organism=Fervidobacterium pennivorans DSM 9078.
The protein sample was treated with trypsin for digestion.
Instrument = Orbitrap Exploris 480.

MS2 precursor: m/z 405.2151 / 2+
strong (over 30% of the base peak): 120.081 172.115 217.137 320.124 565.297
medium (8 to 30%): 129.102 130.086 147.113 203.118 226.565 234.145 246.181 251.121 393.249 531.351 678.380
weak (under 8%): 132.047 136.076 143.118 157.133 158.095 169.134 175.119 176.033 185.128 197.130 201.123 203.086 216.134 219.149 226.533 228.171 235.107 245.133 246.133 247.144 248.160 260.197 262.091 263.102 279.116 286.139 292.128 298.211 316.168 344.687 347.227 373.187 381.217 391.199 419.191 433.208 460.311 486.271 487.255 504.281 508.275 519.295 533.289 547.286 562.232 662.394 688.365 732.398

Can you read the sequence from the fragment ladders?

Precursor neutral mass is 808.416 Da (m/z 405.2151, charge state 2+).

y ions: C-terminus first, starting mass water plus a proton (19.018):
y1 147.113: +128.095 = K
y2 246.181: +99.068 = V
y3 393.249: +147.068 = F
y4 508.275: +115.026 = D
y5 565.297: +57.022 = G
y6 678.380: +113.083 = L/I
Taking the last y ion from MH+ leaves 131.04 = M

Peptide matched to the spectrum: MIGDFVK, computed mass 808.415 Da. Note that the steps do not separate L from I.

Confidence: secure
Peak annotations:
m/z 147.113: y1+
m/z 246.181: y2+
m/z 393.249: y3+
m/z 508.275: y4+
m/z 565.297: y5+
m/z 678.380: y6+
m/z 245.133: b2+
m/z 129.102: y1-H2O+
m/z 130.086: y1-NH3+
m/z 228.171: y2-H2O+
m/z 547.286: y5-H2O+
m/z 217.137: a2+
m/z 219.149: internal FV-CO
m/z 235.107: internal DF-CO
m/z 247.144: internal FV
m/z 263.102: internal DF
m/z 286.139: internal IGD
m/z 320.124: internal GDF
m/z 419.191: internal GDFV
m/z 433.208: internal IGDF
m/z 120.081: imm. F
Probably co-isolated: FMAIISK (2+), giving y2+ 234.145, b2+ 279.116, y3+ 347.227, y4+ 460.311, y5+ 531.351, y6+ 662.394